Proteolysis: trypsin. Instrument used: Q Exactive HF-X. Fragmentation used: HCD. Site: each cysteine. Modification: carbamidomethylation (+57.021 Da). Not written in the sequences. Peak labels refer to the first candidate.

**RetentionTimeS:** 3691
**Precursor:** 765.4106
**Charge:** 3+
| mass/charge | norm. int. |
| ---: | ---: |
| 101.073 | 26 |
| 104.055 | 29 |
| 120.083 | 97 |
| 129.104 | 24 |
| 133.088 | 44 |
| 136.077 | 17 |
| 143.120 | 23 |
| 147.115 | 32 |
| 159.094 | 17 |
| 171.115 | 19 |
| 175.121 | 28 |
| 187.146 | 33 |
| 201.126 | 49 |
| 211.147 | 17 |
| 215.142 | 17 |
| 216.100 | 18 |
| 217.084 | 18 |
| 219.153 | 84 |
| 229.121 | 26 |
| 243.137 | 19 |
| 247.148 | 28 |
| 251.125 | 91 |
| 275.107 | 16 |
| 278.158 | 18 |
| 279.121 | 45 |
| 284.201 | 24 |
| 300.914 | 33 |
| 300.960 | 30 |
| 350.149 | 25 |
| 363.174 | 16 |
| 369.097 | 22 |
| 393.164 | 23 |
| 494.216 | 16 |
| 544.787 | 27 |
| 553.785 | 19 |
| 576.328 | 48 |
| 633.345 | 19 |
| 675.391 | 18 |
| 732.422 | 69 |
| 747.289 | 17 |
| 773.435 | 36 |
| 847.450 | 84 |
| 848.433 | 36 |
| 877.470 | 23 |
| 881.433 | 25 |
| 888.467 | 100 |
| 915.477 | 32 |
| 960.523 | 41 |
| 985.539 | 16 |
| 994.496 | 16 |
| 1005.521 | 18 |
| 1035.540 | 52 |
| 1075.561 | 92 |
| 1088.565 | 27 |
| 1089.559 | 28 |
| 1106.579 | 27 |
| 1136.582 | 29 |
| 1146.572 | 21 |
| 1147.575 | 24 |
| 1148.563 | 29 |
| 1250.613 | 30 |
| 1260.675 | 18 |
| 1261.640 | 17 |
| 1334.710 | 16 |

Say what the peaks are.
imm. Q (101.073), imm. M (104.055), imm. F (120.083), y1-18 (129.104), a2 (143.120), y1 (147.115), b2 (171.115), int. TI-28 (187.146), int. ID-28 (201.126), int. LP (211.147), int. TI (215.142), int. ID (229.121), y2 (278.158), b3 (284.201), int. PHD (350.149), b10-18^2+ (544.787), b10^2+ (553.785), y5 (576.328), b6 (633.345), y6 (675.391), y7 (732.422), y8 (847.450), b8 (877.470), b17^2+ (888.467), y9 (960.523), b9 (1005.521), y10 (1075.561), b10-18 (1088.565), b10-17 (1089.559), b10 (1106.579), b12 (1334.710)

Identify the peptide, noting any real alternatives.
GLLPHDPFQTIDIDGVGQLMK (99%)

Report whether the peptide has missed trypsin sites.
No.

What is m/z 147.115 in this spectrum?
You are looking at y1 at m/z 147.115, which corresponds to the last residue (K), charge 1+.